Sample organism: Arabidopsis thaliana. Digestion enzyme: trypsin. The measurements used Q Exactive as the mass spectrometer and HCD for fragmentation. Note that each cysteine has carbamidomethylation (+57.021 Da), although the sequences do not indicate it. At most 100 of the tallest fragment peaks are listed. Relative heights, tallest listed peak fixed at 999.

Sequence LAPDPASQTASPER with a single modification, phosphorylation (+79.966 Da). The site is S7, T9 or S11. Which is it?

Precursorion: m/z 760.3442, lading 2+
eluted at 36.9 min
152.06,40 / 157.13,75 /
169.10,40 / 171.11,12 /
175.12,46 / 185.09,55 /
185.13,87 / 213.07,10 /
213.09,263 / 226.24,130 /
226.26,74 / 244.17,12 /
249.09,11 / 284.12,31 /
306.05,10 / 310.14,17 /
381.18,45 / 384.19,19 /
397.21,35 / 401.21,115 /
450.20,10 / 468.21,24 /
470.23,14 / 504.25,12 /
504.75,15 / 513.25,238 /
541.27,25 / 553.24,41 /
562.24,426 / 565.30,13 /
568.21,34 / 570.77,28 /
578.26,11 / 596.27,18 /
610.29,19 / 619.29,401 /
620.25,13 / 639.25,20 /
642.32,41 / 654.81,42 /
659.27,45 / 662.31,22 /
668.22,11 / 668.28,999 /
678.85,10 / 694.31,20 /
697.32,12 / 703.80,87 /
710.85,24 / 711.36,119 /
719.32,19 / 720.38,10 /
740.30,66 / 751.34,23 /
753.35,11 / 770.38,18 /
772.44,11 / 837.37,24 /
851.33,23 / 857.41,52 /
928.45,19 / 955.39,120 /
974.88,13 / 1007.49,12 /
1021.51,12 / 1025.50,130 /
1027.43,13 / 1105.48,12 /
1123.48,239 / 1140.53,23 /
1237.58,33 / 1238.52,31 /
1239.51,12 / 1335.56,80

Ion evidence (y4 at 568.21 and y5 at 639.25) fits S11, not T9. The observation of y4 at 568.21, y5 at 639.25 and y6 at 740.30 is consistent with S11 and inconsistent with S7. Result: site S11, LAPDPASQTAS(+79.97)PER.

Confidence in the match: almost certain
Annotation: a2 = 157.13; internal AP = 169.10; y1 = 175.12; internal PD-CO = 185.09; b2 = 185.13; internal PD = 213.09; internal APD = 284.12; internal PDP = 310.14; internal APDP = 381.18; y3-NH3 = 384.19; b4 = 397.21; y3 = 401.21; internal PDPAS = 468.21; y4-H3PO4 = 470.23; y10-H3PO4^2 = 513.25; y5-H3PO4 = 541.27; y10-H2O^2 = 553.24; y10^2 = 562.24; b6 = 565.30; y4 = 568.21; y11-H3PO4^2 = 570.77; internal PDPASQ = 596.27; y12-H3PO4^2 = 619.29; y5 = 639.25; y6-H3PO4 = 642.32; y13-H3PO4^2 = 654.81; y12-H2O^2 = 659.27; y12^2 = 668.28; y13^2 = 703.80; prec-H3PO4^2 = 711.36; y6 = 740.30; prec-H2O^2 = 751.34; y7-H3PO4 = 770.38; y7-NH3 = 851.33; y8-H3PO4 = 857.41; y9-H3PO4 = 928.45; y8 = 955.39; y10-H3PO4 = 1025.50; y10 = 1123.48; y11-H3PO4 = 1140.53; y12-H3PO4 = 1237.58; y12 = 1335.56